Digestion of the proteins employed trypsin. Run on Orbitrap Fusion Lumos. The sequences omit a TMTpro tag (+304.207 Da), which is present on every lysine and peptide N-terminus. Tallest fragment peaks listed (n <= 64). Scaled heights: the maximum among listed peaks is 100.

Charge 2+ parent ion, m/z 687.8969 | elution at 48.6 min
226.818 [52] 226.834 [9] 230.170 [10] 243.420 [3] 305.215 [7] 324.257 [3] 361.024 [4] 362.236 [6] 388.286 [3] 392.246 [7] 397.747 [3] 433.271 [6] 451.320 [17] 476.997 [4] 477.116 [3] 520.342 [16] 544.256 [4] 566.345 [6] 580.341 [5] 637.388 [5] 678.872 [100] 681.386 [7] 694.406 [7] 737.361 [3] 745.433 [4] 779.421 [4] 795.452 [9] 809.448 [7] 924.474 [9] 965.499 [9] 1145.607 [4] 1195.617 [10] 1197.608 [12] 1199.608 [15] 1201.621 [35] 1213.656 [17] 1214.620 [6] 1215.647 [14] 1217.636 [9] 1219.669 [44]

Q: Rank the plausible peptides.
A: GAFTGADK, probability 0.99

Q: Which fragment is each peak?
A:
m/z 305.22: intact tag
m/z 362.24: b1
m/z 433.27: b2
m/z 451.32: y1
m/z 566.35: y2
m/z 580.34: b3
m/z 637.39: y3
m/z 681.39: b4
m/z 694.41: y4
m/z 795.45: y5
m/z 809.45: b6
m/z 924.47: b7

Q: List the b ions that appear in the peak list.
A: b1, b2, b3, b4, b6 and b7.

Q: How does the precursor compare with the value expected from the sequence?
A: Theory gives m/z 687.8973; the error is then -0.6 ppm.